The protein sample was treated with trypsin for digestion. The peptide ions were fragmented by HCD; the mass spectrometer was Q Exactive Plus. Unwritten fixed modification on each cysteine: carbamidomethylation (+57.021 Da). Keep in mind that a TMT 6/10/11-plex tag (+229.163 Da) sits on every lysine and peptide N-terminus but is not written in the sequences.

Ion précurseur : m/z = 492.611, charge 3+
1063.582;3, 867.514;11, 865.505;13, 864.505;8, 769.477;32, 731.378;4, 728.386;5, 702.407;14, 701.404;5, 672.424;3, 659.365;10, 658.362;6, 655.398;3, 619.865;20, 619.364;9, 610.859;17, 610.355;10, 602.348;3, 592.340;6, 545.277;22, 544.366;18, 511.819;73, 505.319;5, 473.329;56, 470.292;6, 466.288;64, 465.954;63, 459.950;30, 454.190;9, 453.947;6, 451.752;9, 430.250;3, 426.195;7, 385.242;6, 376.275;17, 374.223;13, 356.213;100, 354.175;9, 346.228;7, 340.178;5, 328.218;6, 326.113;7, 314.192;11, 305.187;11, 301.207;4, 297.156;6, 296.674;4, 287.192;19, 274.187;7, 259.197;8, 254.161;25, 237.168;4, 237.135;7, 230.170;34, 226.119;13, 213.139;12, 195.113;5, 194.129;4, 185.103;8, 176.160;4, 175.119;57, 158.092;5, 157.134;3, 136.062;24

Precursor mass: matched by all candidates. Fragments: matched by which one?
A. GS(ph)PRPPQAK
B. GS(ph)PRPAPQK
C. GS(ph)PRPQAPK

Option C: GS(ph)PRPQAPK. Looking at matched b and y ions, we get 8 for A, 8 for B and 11 for C.

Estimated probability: 0.99
Peak assignments: internal-PQ at 226.119, intact tag at 230.170, y2^2 at 237.168, internal-PR at 254.161, a1 at 259.197, b1 at 287.192, internal-PQA at 297.156, b4-H3PO4^2 at 305.187, b4^2 at 354.175, b2-H3PO4 at 356.213, y1 at 376.275, y5^2 at 385.242, a2 at 426.195, b2 at 454.190, precursor-H3PO4^3 at 459.950, y2 at 473.329, y7^2 at 511.819, y3 at 544.366, y4-NH3 at 655.398, y4 at 672.424, y5 at 769.477